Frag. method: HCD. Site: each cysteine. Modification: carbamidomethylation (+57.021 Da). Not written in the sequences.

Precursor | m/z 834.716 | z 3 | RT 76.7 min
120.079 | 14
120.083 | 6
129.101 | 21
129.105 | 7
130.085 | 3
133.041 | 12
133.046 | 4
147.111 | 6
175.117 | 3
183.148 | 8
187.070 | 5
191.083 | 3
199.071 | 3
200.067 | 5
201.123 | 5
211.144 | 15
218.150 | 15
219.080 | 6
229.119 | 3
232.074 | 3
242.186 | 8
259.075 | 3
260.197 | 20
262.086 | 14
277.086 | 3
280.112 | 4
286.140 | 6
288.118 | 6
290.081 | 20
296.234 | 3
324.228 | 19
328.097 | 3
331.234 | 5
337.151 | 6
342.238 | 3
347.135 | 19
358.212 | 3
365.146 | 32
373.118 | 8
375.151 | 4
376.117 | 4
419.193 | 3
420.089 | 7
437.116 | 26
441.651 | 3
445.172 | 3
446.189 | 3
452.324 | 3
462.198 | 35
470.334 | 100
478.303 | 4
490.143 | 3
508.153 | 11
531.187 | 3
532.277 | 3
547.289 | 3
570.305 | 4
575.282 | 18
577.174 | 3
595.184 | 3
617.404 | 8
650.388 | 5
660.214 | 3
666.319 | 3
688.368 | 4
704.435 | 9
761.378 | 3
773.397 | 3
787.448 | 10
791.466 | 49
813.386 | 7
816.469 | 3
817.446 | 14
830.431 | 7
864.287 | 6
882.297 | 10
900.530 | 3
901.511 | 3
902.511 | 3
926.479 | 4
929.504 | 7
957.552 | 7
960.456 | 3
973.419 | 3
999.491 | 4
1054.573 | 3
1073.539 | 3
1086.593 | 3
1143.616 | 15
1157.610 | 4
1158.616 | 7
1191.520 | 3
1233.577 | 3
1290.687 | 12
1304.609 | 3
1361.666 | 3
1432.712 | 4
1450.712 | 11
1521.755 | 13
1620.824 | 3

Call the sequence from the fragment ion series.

The precursor sits at m/z 834.716 with charge 3+, so the neutral mass is 2501.126 Da.

Series: y; read from: C-terminus; start: water plus a proton (19.018):
y2 218.150: +199.132 = a gap that fits A + K (order open)
y3 331.234: +113.084 = L/I
y4 478.303: +147.069 = F
y6 650.388: +172.085 = a gap that fits A + T (order open)
y7 787.448: +137.060 = H
y8 900.530: +113.082 = L/I
y9 957.552: +57.022 = G
y10 1086.593: +129.041 = E
y11 1143.616: +57.023 = G
y12 1290.687: +147.071 = F
y13 1450.712: +160.025 = C(+57.02)
y14 1521.755: +71.043 = A
y15 1620.824: +99.069 = V
MH+ minus the last y ion: 881.31 = a stretch of undetermined residues

The b ladder begins at 1.007 (a proton) and is read from the N-terminus:
b2 290.081: +289.074 = a gap that fits C(+57.02) + E (order open)
b3 437.116: +147.035 = M(+15.99)
b4 508.153: +71.037 = A
b5 595.184: +87.031 = S
b 882.297: +287.113 = a gap that fits T + W (order open)

That gives [gap 289.074]M[+15.9949]AS[gap 287.113]VACFGEGLH[gap 172.085]FL[gap 199.132]; these steps do not settle the rest. Read L as L or I.

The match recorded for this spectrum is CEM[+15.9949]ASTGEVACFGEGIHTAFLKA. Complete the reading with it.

289.074: C[+57.0215]E, 289.073 by calculation
287.113: TGE, 287.112 by calculation
172.085: TA, 172.085 by calculation
199.132: KA, 199.132 by calculation
Peptide mass: 2501.103 Da (calculated).

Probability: 90%
What each peak is: immonium F (120.079), a1 (133.041), y2-17 (201.123), y2 (218.150), a2 (262.086), int. GEV (286.140), int. TGE (288.118), b2 (290.081), y3 (331.234), b3-64 (373.118), int. STGE (375.151), b3 (437.116), y4 (478.303), b4-18 (490.143), b4 (508.153), b5-64 (531.187), b5-18 (577.174), b5 (595.184), y6 (650.388), y14(2+) (761.378), y7 (787.448), b8-18 (864.287), b8 (882.297), y8 (900.530), y9 (957.552), y10 (1086.593), y11 (1143.616), y12 (1290.687), y13-18 (1432.712), y13 (1450.712), y14 (1521.755), y15 (1620.824)
Apparently also in the isolation window: GRLYPWGVVEVENPEHNDFLK [z=3] - y1 (147.111), y2 (260.197), y6 (773.397), b7 (830.431), b8 (929.504), y8 (999.491), b10 (1157.610)